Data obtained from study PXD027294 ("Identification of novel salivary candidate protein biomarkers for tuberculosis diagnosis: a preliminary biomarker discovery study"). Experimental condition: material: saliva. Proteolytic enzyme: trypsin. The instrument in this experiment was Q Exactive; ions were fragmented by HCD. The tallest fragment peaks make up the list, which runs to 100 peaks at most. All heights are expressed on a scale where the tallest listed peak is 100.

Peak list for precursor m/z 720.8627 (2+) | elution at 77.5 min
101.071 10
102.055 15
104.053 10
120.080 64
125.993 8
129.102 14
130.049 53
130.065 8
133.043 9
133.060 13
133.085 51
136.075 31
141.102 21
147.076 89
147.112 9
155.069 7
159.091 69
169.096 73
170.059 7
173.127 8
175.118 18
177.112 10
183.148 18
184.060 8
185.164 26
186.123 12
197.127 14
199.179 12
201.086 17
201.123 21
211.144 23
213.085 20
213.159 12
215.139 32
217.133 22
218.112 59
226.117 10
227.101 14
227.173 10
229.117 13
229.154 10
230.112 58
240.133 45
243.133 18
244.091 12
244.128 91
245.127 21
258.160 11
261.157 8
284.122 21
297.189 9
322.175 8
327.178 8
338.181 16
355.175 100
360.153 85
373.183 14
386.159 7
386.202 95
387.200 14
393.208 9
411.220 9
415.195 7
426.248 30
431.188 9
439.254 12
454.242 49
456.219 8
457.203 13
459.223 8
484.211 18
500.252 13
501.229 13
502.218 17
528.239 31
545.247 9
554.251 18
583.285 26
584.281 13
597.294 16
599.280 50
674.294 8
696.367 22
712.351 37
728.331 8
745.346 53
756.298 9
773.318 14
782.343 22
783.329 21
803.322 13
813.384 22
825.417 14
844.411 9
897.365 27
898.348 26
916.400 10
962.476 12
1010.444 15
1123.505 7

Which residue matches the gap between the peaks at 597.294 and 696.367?
The spacing comes out at 99.073. That corresponds to valine (V), residue mass 99.068.

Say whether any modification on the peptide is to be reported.
Negative.

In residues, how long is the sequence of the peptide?
It contains 13 residues.

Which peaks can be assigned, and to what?
355.175 -> internal-PAW, 386.202 -> y4, 147.076 -> y1, 360.153 -> internal-PFD, 159.091 -> W immonium, 120.080 -> F immonium, 218.112 -> y2, 130.049 -> y1-NH3, 745.346 -> y7, 599.280 -> internal-PFDPAA, 454.242 -> internal-PAWV, 240.133 -> internal-PAA, 712.351 -> parent-NH3++, 215.139 -> a2, 528.239 -> internal-PFDPA, 696.367 -> b6, 284.122 -> internal-DPA, 243.133 -> b2, 201.086 -> y2-NH3, 597.294 -> b5, 102.055 -> a1, 457.203 -> internal-PFDP, 501.229 -> y5, 101.071 -> Q immonium, 411.220 -> b4, 844.411 -> y8, 431.188 -> internal-FDPA, 393.208 -> b4-H2O, 322.175 -> b3-H2O, 728.331 -> y7-NH3, 459.223 -> internal-VPFD

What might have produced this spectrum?
EIPAWVPFDPAAQ (99%)

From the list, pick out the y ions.
y1, y2, y4, y5, y7 and y8.

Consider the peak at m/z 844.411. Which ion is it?
The ion y8 accounts for m/z 844.411: the last 8 residues (VPFDPAAQ), charge 1+.